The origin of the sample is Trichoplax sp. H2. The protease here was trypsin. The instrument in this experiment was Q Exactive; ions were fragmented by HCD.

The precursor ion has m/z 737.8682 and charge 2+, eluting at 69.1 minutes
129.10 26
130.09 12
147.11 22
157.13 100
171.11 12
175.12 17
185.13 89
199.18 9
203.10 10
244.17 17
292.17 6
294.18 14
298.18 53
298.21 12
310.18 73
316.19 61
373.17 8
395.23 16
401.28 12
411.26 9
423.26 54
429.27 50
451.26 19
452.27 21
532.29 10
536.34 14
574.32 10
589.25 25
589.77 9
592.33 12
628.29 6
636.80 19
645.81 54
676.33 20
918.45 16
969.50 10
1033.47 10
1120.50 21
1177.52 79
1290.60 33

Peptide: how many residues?
The peptide has 14 residues.

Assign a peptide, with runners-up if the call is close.
AIIGSDNQSGHTFK (firm, 99%)

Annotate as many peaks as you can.
129.10	y1-H2O
130.09	y1-NH3
147.11	y1
157.13	a2
171.11	int. IG
185.13	b2
294.18	y2
298.21	b3
373.17	int. IGSD
395.23	y3
532.29	y4
636.80	y12-H2O(2+)
645.81	y12(2+)
676.33	y6
918.45	y8
1033.47	y9
1120.50	y10
1177.52	y11
1290.60	y12

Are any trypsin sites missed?
None.

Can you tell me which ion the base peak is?
Peak at m/z 157.13, assigned a2: the first 2 residues (AI), charge 1+, minus CO.